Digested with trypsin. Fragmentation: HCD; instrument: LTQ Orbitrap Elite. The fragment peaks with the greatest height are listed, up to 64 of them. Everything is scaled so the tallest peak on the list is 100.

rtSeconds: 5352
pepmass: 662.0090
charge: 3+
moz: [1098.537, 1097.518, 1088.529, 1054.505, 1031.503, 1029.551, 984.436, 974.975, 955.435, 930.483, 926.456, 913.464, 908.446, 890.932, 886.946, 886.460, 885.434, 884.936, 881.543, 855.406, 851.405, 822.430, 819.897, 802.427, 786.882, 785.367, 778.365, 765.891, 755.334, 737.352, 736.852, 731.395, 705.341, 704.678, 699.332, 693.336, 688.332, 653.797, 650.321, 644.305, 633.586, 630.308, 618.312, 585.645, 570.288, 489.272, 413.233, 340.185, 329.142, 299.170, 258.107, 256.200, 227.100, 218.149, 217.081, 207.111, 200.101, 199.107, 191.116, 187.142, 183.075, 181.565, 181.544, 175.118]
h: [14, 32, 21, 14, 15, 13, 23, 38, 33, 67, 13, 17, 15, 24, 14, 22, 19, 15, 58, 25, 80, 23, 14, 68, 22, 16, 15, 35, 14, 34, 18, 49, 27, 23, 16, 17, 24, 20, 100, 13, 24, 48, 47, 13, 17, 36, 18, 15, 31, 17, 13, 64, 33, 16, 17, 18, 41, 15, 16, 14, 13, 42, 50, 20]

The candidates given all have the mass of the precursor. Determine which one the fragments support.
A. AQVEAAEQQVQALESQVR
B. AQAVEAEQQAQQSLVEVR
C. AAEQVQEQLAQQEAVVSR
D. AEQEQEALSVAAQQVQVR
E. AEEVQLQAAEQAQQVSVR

Answer: A
Matched b and y ions stand at 13 for A, 6 for B, 1 for C, 2 for D and 1 for E.

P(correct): 0.99
Identified fragments: 175.118: y1, 183.075: b2-NH3, 200.101: b2, 299.170: b3, 329.142: internal AEQ, 489.272: y4, 570.288: b6, 618.312: y5, 699.332: b7, 731.395: y6, 802.427: y7, 913.464: y8-NH3, 930.483: y8, 955.435: b9, 1029.551: y9, 1054.505: b10